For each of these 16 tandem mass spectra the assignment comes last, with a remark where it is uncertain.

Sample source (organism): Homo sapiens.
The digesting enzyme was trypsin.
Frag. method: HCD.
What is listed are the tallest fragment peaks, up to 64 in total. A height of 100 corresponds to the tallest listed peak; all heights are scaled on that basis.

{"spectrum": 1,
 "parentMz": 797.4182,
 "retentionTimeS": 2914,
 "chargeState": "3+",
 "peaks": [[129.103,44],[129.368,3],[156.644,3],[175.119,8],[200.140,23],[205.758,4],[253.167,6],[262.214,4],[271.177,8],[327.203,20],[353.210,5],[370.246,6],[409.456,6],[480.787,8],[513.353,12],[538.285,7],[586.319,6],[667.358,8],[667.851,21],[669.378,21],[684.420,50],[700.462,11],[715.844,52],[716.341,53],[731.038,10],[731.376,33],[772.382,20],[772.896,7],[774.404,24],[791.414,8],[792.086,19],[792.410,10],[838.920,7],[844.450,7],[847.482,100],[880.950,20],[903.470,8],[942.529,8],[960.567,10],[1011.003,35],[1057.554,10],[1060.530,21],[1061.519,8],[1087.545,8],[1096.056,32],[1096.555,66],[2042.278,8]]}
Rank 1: AKAVSEKEVDSGNDIYGNPIKR
Certainty: firm
Lower-ranked matches: none found
PTMs: none | Molecular formula: C102H168N30O36 | Protein match: Metalloproteinase inhibitor 2 (TIMP2, P16035) | Neutral mass: 2389.233 Da | Order not shown by the fragments: A1-K2, S5-E6, S11-D14, G17-N18, P19-K21
Annotated peaks:
175.119  y1
513.353  y4
684.420  y6
847.482  y7
960.567  y8
480.787  y8(2+)
774.404  y14(2+)
838.920  y15(2+)
1011.003  y18(2+)
1060.530  y19(2+)
1096.056  y20(2+)
731.038  y20(3+)
200.140  b2
271.177  b3
370.246  b4
586.319  b6
942.529  b9
1057.554  b10
715.844  b14(2+)
772.382  b15(2+)
1087.545  y20-17(2+)
253.167  b3-18
791.414  prec-18(3+)
716.341  b14(2+)+i
1096.555  y20(2+)+i

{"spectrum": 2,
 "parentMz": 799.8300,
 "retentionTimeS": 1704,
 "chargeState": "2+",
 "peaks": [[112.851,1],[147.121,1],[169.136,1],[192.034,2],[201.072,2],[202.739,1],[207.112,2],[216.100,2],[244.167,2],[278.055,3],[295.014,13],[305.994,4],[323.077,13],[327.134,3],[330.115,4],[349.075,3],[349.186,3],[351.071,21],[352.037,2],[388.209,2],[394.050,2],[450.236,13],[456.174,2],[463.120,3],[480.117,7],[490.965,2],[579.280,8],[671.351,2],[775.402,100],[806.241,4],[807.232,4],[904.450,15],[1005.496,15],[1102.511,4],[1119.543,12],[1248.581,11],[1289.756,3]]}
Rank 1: [Carbamyl]-M[Oxidation]C[Carbamidomethyl]ENTEPVETSSR
Certainty: firm
Lower-ranked matches: none found
PTMs: carbamylation on the N-terminus, oxidation on M1 and carbamidomethylation on C2 | Molecular formula: C60H99N19O28S2 | Protein match: Plexin domain-containing protein 2 (PLXDC2, Q6UX71) | Neutral mass: 1597.645 Da | Order not shown by the fragments: M1-C2, P7-V8, S11-R13
Annotated peaks:
349.186  y3
450.236  y4
579.280  y5
775.402  y7
388.209  y7(2+)
904.450  y8
1005.496  y9
1119.543  y10
1248.581  y11
1102.511  y10-17
807.232  b6-17
216.100  int NT

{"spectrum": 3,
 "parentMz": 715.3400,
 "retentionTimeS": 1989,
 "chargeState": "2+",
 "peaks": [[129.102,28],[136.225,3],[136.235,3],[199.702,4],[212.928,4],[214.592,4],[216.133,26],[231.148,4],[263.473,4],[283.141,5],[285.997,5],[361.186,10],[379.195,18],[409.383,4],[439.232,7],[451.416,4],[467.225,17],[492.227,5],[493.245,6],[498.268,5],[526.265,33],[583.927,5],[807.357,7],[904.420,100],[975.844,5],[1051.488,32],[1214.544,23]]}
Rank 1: SKYFPGQESQMK
Certainty: good
Lower-ranked matches: none found
PTMs: none | Molecular formula: C63H96N16O20S | Protein match: Transmembrane and ubiquitin-like domain-containing protein 2 (TMUB2, Q71RG4) | Neutral mass: 1428.665 Da | Order not shown by the fragments: S1-K2, G6-E8, S9-K12
Annotated peaks:
493.245  y4
807.357  y7
904.420  y8
1051.488  y9
1214.544  y10
216.133  b2
379.195  b3
526.265  b4
129.102  y1-18
361.186  b3-18
498.268  a4
283.141  int PGQ
439.232  int KYF

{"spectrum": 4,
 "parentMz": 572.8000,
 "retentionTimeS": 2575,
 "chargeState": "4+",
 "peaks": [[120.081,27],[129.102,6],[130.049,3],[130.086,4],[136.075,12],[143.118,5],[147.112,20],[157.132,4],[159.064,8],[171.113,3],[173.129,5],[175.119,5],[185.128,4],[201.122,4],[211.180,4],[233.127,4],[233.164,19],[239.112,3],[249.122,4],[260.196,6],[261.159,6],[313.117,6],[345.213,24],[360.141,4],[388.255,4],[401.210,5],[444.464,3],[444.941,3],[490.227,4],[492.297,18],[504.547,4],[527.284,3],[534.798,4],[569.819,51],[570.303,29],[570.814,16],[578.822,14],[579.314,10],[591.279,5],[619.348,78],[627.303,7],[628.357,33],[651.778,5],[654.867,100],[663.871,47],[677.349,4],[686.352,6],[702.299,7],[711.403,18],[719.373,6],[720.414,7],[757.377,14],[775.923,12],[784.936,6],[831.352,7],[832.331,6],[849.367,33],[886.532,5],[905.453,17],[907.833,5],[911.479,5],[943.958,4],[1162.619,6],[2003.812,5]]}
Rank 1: FLNDTEELAVARPEDTVGALK
Certainty: firm
Lower-ranked matches: none found
PTMs: none | Molecular formula: C100H162N26O35 | Protein match: Transmembrane and ubiquitin-like domain-containing protein 2 (TMUB2, Q71RG4) | Neutral mass: 2287.171 Da | Order not shown by the fragments: F1-L2, N3-D4, A11-V17, G18-A19
Annotated peaks:
147.112  y1
260.196  y2
388.255  y4
578.822  y11(2+)
628.357  y12(2+)
663.871  y13(2+)
720.414  y14(2+)
784.936  y15(2+)
261.159  b2
490.227  b4
591.279  b5
849.367  b7
129.102  y1-18
130.086  y1-17
911.479  y9-18
534.798  y10-17(2+)
569.819  y11-18(2+)
570.303  y11-17(2+)
619.348  y12-18(2+)
654.867  y13-18(2+)
711.403  y14-18(2+)
775.923  y15-18(2+)
702.299  b6-18
831.352  b7-18
832.331  b7-17
233.164  a2
143.118  int AV-28
157.132  int LA-28
171.113  int AV
173.129  int TV-28
185.128  int LA
201.122  int TV
360.141  int TEE
120.081  Imm-F

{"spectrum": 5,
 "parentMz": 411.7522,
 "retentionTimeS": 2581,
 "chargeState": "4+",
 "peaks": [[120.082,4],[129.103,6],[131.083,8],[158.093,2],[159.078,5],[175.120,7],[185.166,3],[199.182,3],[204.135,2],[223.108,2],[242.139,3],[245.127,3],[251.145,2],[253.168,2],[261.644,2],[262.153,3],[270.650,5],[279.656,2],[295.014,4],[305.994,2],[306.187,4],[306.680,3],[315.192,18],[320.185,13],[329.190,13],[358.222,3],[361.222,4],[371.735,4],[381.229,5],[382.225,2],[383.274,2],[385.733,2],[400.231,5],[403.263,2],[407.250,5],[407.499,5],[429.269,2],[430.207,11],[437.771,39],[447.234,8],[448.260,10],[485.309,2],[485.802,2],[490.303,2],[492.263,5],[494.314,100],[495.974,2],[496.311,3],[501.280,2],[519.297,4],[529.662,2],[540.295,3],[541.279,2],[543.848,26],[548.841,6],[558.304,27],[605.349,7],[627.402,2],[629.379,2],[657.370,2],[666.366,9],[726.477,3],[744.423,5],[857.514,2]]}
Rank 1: GTRDKVLIRIMVSR
Certainty: firm
Lower-ranked matches: none found
PTMs: none | Molecular formula: C70H130N24O19S | Neutral mass: 1642.980 Da | Order not shown by the fragments: none
Annotated peaks:
175.120  y1
262.153  y2
361.222  y3
492.263  y4
605.349  y5
381.229  y6(2+)
437.771  y7(2+)
494.314  y8(2+)
543.848  y9(2+)
495.974  y12(3+)
529.662  y13(3+)
159.078  b2
158.093  b3(2+)
430.207  b4
558.304  b5
279.656  b5(2+)
657.370  b6
329.190  b6(2+)
385.733  b7(2+)
245.127  y2-17
744.423  y6-17
857.514  y7-17
485.309  y8-18(2+)
485.802  y8-17(2+)
540.295  b5-18
541.279  b5-17
270.650  b5-18(2+)
320.185  b6-18(2+)
131.083  a2
629.379  a6
407.250  prec-18(4+)
407.499  prec-17(4+)
400.231  int RDK
501.280  int TRDK
496.311  y12(3+)+i

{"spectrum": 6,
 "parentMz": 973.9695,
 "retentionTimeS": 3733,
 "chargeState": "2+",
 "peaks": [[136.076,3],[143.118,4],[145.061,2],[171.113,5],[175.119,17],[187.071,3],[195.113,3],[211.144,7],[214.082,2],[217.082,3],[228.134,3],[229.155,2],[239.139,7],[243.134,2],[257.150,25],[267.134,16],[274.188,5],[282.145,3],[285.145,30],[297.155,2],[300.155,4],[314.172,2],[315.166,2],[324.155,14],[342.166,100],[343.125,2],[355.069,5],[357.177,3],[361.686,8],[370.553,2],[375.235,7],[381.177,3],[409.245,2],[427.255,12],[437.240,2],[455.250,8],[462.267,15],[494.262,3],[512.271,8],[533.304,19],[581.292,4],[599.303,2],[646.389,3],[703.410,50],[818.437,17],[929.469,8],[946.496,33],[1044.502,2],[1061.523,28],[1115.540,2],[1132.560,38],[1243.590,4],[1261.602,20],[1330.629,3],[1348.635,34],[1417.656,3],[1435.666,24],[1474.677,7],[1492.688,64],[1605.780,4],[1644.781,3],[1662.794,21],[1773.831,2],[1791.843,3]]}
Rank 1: [Acetyl]-LEGLGSSEADQDGLASTVR
Certainty: firm
Lower-ranked matches: none found
PTMs: acetylation on the N-terminus | Molecular formula: C79H131N23O34 | Protein match: Cytoskeleton-associated protein 4 (CKAP4, Q07065) | Neutral mass: 1945.924 Da | Order not shown by the fragments: none
Annotated peaks:
175.119  y1
274.188  y2
375.235  y3
462.267  y4
533.304  y5
646.389  y6
703.410  y7
818.437  y8
946.496  y9
1061.523  y10
1132.560  y11
1261.602  y12
1348.635  y13
1435.666  y14
1492.688  y15
1605.780  y16
1662.794  y17
1791.843  y18
285.145  b2
342.166  b3
455.250  b4
512.271  b5
599.303  b6
929.469  y9-17
1044.502  y10-17
1115.540  y11-17
1243.590  y12-18
1330.629  y13-18
1417.656  y14-18
1474.677  y15-18
1644.781  y17-18
1773.831  y18-18
267.134  b2-18
324.155  b3-18
437.240  b4-18
494.262  b5-18
581.292  b6-18
257.150  a2
314.172  a3
427.255  a4
143.118  int GL-28
145.061  int GS
171.113  int GL
187.071  int EG
217.082  int SE
228.134  int GLG
282.145  int EGL-18
300.155  int EGL
315.166  int GLGS
357.177  int EGLG

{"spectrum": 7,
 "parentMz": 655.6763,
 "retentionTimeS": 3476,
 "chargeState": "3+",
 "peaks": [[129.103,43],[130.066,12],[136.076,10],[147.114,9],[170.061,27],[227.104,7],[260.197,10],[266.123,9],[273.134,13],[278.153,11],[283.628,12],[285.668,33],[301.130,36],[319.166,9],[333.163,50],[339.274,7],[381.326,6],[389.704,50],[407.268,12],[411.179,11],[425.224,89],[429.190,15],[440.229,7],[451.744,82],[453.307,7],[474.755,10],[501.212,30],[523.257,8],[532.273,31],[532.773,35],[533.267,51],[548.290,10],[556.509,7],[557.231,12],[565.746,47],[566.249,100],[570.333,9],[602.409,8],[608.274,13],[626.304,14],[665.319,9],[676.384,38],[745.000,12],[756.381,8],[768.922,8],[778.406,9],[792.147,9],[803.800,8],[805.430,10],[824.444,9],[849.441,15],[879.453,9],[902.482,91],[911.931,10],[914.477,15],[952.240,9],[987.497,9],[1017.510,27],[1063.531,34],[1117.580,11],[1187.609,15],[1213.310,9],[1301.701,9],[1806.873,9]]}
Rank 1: HYQHVLAVDPEKAAQMK
Certainty: firm
Lower-ranked matches: none found
PTMs: none | Molecular formula: C87H137N25O25S | Protein match: Amyloid beta precursor like protein 2 (APLP2, Q06481) | Neutral mass: 1964.007 Da | Order not shown by the fragments: A13-Q15
Annotated peaks:
147.114  y1
278.153  y2
548.290  y5
676.384  y6
805.430  y7
902.482  y8
451.744  y8(2+)
1017.510  y9
1187.609  y11
768.922  y14(2+)
914.477  y16(2+)
301.130  b2
429.190  b3
566.249  b4
283.628  b4(2+)
665.319  b5
333.163  b5(2+)
778.406  b6
389.704  b6(2+)
849.441  b7
425.224  b7(2+)
474.755  b8(2+)
1063.531  b9
532.273  b9(2+)
129.103  y1-18
824.444  y15-17(2+)
411.179  b3-18
273.134  a2
227.104  int PE
136.076  Imm-Y
532.773  b9(2+)+i

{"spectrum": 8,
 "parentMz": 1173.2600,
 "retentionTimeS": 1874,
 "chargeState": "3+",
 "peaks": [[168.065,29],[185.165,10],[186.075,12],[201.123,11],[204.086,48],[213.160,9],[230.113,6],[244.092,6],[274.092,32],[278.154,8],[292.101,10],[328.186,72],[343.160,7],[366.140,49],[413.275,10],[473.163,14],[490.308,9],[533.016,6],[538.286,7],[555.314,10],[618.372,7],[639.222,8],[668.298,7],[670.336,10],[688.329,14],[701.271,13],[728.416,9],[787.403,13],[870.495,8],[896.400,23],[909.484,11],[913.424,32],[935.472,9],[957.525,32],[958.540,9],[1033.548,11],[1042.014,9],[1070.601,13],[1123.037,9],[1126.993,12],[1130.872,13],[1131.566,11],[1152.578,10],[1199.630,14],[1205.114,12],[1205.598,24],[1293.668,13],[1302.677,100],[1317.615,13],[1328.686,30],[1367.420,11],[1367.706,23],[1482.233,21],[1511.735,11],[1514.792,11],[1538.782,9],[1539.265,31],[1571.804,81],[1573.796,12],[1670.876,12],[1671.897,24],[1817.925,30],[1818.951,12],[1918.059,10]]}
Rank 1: VLDINDNEPVFTQDVFVGSVEELSAAHTLVMK at M+1
Certainty: good
Lower-ranked matches: none found
PTMs: none | Molecular formula: C156H246N38O52S | Protein match: Desmoglein-2 (DSG2, Q14126) | Neutral mass: 3516.758 Da (M+1 peak) | Order not shown by the fragments: V1-L2, I4-N5, N7-E8, P9-V15, S19-V20, H27-T28, L29-V30, M31-K32
Annotated peaks:
278.154  y2
490.308  y4
728.416  y6
870.495  y8
957.525  y9
1070.601  y10
1199.630  y11
1328.686  y12
1514.792  y14
1571.804  y15
1670.876  y16
1817.925  y17
909.484  y17(2+)
1302.677  y24(2+)
213.160  b2
328.186  b3
555.314  b5
670.336  b6
913.424  b8
1293.668  y24-18(2+)
538.286  b5-17
896.400  b8-17
185.165  a2
201.123  int LS
230.113  int TQ
244.092  int NE
343.160  int DIN
473.163  int NDNE
688.329  int PVFTQD

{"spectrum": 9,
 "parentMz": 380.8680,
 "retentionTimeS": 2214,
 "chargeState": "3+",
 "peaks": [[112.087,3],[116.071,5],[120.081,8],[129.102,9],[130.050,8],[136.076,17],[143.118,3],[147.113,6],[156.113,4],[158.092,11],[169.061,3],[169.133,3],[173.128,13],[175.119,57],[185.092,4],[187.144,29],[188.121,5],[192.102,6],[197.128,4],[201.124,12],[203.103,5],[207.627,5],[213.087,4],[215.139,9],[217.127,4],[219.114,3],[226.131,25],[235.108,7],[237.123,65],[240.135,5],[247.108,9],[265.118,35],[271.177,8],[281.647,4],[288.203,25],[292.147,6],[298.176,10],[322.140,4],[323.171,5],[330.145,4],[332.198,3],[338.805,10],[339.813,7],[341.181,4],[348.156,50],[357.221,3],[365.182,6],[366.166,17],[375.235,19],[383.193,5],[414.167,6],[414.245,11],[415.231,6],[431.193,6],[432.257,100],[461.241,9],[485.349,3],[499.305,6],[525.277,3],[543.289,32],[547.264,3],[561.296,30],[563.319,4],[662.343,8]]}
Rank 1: TYTITEGSLR
Certainty: firm
Lower-ranked matches: none found
PTMs: none | Molecular formula: C49H81N13O18 | Neutral mass: 1139.582 Da | Order not shown by the fragments: T1-Y2
Annotated peaks:
175.119  y1
288.203  y2
375.235  y3
188.121  y3(2+)
432.257  y4
561.296  y5
662.343  y6
265.118  b2
366.166  b3
158.092  y1-17
271.177  y2-17
357.221  y3-18
414.245  y4-18
415.231  y4-17
207.627  y4-18(2+)
543.289  y5-18
247.108  b2-18
348.156  b3-18
461.241  b4-18
237.123  a2
173.128  int SL-28
187.144  int TI-28
197.128  int TI-18
201.124  int SL
215.139  int TI
112.087  Imm-R-17
136.076  Imm-Y

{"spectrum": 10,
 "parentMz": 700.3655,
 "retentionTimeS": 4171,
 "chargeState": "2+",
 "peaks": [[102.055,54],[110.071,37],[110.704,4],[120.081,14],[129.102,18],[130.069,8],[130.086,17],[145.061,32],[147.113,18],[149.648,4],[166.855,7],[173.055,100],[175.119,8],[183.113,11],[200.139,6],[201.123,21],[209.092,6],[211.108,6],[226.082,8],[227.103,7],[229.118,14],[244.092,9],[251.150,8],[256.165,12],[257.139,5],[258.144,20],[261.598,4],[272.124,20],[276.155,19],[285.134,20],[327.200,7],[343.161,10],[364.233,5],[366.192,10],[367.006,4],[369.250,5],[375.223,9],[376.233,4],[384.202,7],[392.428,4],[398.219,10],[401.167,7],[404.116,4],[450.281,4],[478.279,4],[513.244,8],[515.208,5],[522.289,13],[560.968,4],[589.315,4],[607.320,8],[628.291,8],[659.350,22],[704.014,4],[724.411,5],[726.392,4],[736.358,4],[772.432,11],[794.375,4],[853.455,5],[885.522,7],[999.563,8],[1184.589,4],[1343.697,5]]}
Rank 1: [Carbamyl]-EVENLLHFVEK
Certainty: firm
Lower-ranked matches: none found
PTMs: carbamylation on the N-terminus | Molecular formula: C63H98N16O20 | Protein match: Helicase ARIP4 (RAD54L2, Q9Y4B4) | Neutral mass: 1398.716 Da | Order not shown by the fragments: none
Annotated peaks:
147.113  y1
276.155  y2
375.223  y3
522.289  y4
659.350  y5
772.432  y6
885.522  y7
999.563  y8
173.055  b1
272.124  b2
401.167  b3
515.208  b4
628.291  b5
129.102  y1-18
130.086  y1-17
258.144  y2-18
145.061  a1
201.123  int VE-28
211.108  int VE-18
226.082  int EN-18
229.118  int VE
244.092  int EN
251.150  int LH
257.139  int HF-28
285.134  int HF
343.161  int VEN
364.233  int LLH
384.202  int HFV
398.219  int LHF
478.279  int NLLH
513.244  int HFVE
102.055  Imm-E
110.071  Imm-H
120.081  Imm-F

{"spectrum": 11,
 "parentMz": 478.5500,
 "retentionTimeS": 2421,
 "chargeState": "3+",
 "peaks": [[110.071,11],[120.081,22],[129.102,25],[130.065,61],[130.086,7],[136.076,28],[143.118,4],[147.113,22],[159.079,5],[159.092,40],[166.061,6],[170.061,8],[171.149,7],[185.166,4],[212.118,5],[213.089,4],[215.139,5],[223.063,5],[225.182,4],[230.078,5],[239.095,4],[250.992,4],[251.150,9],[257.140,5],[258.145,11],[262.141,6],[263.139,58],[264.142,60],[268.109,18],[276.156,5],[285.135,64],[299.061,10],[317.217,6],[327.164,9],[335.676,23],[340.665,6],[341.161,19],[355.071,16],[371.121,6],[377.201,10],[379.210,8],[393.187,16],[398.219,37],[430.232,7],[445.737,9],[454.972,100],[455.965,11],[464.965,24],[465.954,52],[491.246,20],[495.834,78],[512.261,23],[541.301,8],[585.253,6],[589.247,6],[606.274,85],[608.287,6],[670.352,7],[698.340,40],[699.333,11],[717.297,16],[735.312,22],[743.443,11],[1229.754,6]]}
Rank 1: FHINWEDNTEK at M+1
Certainty: fair
Lower-ranked matches: FHIN[Deamidated]WEDNTEK, speculative
The 1 Da shift has two readings: isotope or deamidation.
Protein match: Histone chaperone ASF1A (ASF1A, Q9Y294) | Neutral mass: 1432.628 Da (M+1 peak)
Annotated peaks, assuming the first:
147.113  y1
276.156  y2
377.201  y3
491.246  y4
606.274  y5
735.312  y6
285.135  b2
398.219  b3
512.261  b4
698.340  b5
129.102  y1-18
130.086  y1-17
258.145  y2-18
589.247  y5-17
717.297  y6-18
340.665  b5-18(2+)
341.161  b5-17(2+)
257.140  a2
110.071  Imm-H
120.081  Imm-F
159.092  Imm-W

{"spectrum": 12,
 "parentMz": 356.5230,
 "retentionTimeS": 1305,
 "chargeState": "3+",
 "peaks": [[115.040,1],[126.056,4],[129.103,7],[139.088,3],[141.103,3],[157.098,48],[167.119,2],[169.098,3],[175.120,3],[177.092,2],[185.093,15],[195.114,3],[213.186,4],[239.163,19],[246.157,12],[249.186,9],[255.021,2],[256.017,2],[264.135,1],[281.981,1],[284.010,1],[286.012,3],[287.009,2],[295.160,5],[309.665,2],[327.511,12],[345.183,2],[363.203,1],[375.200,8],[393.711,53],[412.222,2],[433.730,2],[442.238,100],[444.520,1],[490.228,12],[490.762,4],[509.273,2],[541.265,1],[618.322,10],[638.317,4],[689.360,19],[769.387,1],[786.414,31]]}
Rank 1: SPPPAKDEAR
Certainty: firm
Lower-ranked matches: none found
PTMs: none | Molecular formula: C45H74N14O16 | Protein match: NAD-dependent protein deacetylase sirtuin-2 (SIRT2, Q8IXJ6) | Neutral mass: 1066.547 Da | Order not shown by the fragments: none
Annotated peaks:
175.120  y1
246.157  y2
375.200  y3
490.228  y4
618.322  y5
309.665  y5(2+)
689.360  y6
345.183  y6(2+)
786.414  y7
393.711  y7(2+)
442.238  y8(2+)
295.160  y8(3+)
490.762  y9(2+)
327.511  y9(3+)
185.093  b2
769.387  y7-17
264.135  b3-18
157.098  a2
141.103  int PA-28
167.119  int PP-28
169.098  int PA
195.114  int PP
363.203  int PPPA
412.222  int PAKD
509.273  int PPAKD
541.265  int PAKDE
638.317  int PPAKDE

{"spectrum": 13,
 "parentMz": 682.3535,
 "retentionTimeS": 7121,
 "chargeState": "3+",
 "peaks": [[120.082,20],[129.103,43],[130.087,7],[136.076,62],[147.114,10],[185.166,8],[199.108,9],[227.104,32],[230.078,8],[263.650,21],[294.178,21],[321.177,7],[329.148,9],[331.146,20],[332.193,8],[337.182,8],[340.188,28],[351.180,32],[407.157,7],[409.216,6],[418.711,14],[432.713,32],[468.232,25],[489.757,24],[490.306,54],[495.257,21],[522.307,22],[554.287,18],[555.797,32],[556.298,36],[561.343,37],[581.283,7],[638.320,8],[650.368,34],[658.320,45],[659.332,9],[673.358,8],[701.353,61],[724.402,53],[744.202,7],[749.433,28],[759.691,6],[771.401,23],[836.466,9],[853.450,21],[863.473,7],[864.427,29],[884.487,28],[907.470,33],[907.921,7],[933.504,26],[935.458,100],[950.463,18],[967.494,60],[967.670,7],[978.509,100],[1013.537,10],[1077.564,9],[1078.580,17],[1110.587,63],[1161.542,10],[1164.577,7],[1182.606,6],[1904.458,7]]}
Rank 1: ATVHIQVNDVNEYAPVFK at M+1
Certainty: good
Lower-ranked matches: none found
PTMs: none | Molecular formula: C93H142N24O28 | Protein match: Calsyntenin-1 (CLSTN1, O94985) | Neutral mass: 2044.039 Da (M+1 peak) | Order not shown by the fragments: A1-H4, P15-V16
Annotated peaks:
147.114  y1
294.178  y2
490.306  y4
561.343  y5
724.402  y6
853.450  y7
967.494  y8
409.216  b4
522.307  b5
650.368  b6
749.433  b7
863.473  b8
978.509  b9
489.757  b9(2+)
1077.564  b10
129.103  y1-18
130.087  y1-17
418.711  y7-17(2+)
950.463  y8-17
1164.577  y10-17
329.148  int VND
407.157  int NEY
120.082  Imm-F
136.076  Imm-Y

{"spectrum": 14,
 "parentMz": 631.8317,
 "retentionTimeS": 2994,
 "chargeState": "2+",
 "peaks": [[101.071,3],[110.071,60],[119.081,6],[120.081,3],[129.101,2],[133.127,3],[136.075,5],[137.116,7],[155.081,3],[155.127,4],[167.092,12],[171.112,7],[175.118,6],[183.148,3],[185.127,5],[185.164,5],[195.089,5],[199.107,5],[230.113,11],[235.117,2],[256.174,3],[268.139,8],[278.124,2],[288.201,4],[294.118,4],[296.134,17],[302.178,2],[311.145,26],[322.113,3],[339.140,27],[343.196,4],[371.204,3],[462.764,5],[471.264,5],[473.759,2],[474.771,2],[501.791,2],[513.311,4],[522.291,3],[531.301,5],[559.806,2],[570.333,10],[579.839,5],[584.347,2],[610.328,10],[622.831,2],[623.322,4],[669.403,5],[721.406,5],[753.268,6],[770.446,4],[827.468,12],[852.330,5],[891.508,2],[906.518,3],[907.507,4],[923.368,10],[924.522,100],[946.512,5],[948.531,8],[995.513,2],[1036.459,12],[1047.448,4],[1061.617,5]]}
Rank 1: [Carbamyl]-TGHPGTVGPAGIR
Certainty: firm
Lower-ranked matches: none found
PTMs: carbamylation on the N-terminus | Molecular formula: C53H87N19O17 | Protein match: Collagen alpha-2(I) chain (COL1A2, P08123) | Neutral mass: 1261.649 Da | Order not shown by the fragments: G2-H3, P9-G11
Annotated peaks:
175.118  y1
288.201  y2
513.311  y5
570.333  y6
669.403  y7
770.446  y8
827.468  y9
924.522  y10
462.764  y10(2+)
559.806  y12(2+)
339.140  b3
906.518  y10-18
522.291  y11-18(2+)
311.145  a3
622.831  prec-18(2+)
623.322  prec-17(2+)
155.081  int PG
171.112  int GI
235.117  int HP
110.071  Imm-H

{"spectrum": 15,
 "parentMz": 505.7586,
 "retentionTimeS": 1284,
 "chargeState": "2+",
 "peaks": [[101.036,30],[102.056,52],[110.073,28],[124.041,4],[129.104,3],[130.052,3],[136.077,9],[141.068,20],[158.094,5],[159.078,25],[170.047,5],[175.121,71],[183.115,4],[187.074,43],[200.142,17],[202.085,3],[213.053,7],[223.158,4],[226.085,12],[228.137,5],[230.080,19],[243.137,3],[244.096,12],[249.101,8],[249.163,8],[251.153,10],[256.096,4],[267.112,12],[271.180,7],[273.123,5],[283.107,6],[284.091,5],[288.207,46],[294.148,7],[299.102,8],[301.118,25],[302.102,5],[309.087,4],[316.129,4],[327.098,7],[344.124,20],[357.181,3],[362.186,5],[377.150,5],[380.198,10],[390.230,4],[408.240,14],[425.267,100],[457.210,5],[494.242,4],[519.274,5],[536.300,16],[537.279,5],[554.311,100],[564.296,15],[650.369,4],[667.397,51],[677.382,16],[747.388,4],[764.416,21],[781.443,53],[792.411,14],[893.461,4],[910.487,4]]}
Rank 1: [Carbamyl]-GENLEHLR
Certainty: good
Lower-ranked matches: none found
PTMs: carbamylation on the N-terminus | Molecular formula: C41H67N15O15 | Protein match: Vesicle-associated membrane protein 8 (VAMP8, Q9BV40) | Neutral mass: 1009.503 Da | Order not shown by the fragments: none
Annotated peaks:
175.121  y1
288.207  y2
425.267  y3
554.311  y4
667.397  y5
781.443  y6
910.487  y7
101.036  b1
230.080  b2
344.124  b3
457.210  b4
158.094  y1-17
271.180  y2-17
408.240  y3-17
536.300  y4-18
537.279  y4-17
650.369  y5-17
764.416  y6-17
893.461  y7-17
327.098  b3-17
202.085  a2
316.129  a3
200.142  int NL-28
223.158  int HL-28
226.085  int EN-18
228.137  int NL
243.137  int LE
244.096  int EN
249.101  int EH-18
251.153  int HL
267.112  int EH
357.181  int ENL
362.186  int LEH-18
380.198  int LEH
494.242  int NLEH
102.056  Imm-E
110.073  Imm-H

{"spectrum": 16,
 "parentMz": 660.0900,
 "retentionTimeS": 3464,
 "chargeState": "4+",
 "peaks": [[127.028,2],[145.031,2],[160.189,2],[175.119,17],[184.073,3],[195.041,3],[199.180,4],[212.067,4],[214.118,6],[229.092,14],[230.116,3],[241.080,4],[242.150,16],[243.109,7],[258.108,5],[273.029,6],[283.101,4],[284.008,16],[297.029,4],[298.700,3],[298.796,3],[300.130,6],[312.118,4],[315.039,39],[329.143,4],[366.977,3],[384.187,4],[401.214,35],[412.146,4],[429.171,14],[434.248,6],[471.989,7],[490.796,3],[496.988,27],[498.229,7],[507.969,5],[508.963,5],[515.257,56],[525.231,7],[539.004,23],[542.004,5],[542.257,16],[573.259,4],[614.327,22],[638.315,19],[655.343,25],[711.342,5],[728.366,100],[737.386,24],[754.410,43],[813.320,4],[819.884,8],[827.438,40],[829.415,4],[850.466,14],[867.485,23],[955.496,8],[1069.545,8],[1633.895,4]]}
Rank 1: NNAEILVILQEAMQNQVNVNPER at M+1
Certainty: good
Lower-ranked matches: none found
PTMs: none | Molecular formula: C111H186N34O38S | Protein match: GA-binding protein subunit beta-2 (GABPB2, Q8TAK5) | Neutral mass: 2636.331 Da (M+1 peak) | Order not shown by the fragments: L9-Q14, P21-E22
Annotated peaks:
175.119  y1
401.214  y3
515.257  y4
614.327  y5
728.366  y6
827.438  y7
955.496  y8
1069.545  y9
229.092  b2
300.130  b3
429.171  b4
542.257  b5
655.343  b6
754.410  b7
867.485  b8
384.187  y3-17
498.229  y4-17
711.342  y6-17
819.884  y14-18(2+)
212.067  b2-17
283.101  b3-17
412.146  b4-17
525.231  b5-17
638.315  b6-17
737.386  b7-17
850.466  b8-17
214.118  int VN
230.116  int QE-28
242.150  int LQ
243.109  int QN
258.108  int QE